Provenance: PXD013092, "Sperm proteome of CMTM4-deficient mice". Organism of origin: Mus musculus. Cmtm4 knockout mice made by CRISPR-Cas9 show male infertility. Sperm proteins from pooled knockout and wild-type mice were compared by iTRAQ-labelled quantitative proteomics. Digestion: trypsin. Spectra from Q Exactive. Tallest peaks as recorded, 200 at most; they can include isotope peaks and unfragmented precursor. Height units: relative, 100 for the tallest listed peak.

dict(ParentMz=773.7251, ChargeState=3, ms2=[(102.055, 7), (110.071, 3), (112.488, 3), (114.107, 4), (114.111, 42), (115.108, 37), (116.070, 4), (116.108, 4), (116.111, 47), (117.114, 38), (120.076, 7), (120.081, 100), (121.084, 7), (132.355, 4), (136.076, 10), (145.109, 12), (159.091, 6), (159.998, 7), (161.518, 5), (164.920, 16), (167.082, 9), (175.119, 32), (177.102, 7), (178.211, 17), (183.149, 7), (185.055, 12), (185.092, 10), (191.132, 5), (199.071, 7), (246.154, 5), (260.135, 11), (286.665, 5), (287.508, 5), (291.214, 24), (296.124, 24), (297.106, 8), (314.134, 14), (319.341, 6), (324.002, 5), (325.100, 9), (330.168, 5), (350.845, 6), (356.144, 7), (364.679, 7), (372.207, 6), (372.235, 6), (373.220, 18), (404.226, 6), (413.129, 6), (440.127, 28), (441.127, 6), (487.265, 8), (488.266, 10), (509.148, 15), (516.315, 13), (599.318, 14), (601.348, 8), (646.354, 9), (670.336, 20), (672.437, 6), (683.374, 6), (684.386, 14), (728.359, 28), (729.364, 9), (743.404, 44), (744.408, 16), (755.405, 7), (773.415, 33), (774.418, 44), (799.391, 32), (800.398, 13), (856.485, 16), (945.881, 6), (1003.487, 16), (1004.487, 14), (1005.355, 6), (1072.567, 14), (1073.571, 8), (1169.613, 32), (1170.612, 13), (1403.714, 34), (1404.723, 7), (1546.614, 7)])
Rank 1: (itraq4)-DLPEEAFGFPSELPLETQR (secure, 99%)
Modifications: an iTRAQ 4-plex tag on the N-terminus
Calculated mass: 2318.1552 Da
Explained intensity: 59%
Bond coverage: 13 of 18
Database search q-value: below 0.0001
Protein match: Sulfate transporter (Slc26a2, Q62273)
Explained peaks: 102.055 = immonium E; 114.107 = reporter; 114.111 = reporter; 115.108 = reporter; 116.108 = reporter; 116.111 = reporter; 117.114 = reporter; 120.081 = immonium F; 121.084 = immonium F 13C; 145.109 = cleaved tag; 167.082 = PS-H2O internal; 175.119 = y1; 185.092 = PS internal; 260.135 = b1; 296.124 = PSE-H2O internal; 314.134 = PSE internal; 330.168 = SEL internal; 356.144 = PEE internal; 372.207 = y6^2; 373.220 = b2; 404.226 = y3; 599.318 = b4; 646.354 = y5; 728.359 = b5; 729.364 = b5 13C; 743.404 = y6; 744.408 = y6 13C; 799.391 = b6; 800.398 = b6 13C; 856.485 = y7; 1003.487 = b8; 1004.487 = b8 13C; 1072.567 = y9; 1073.571 = y9 13C; 1169.613 = y10; 1170.612 = y10 13C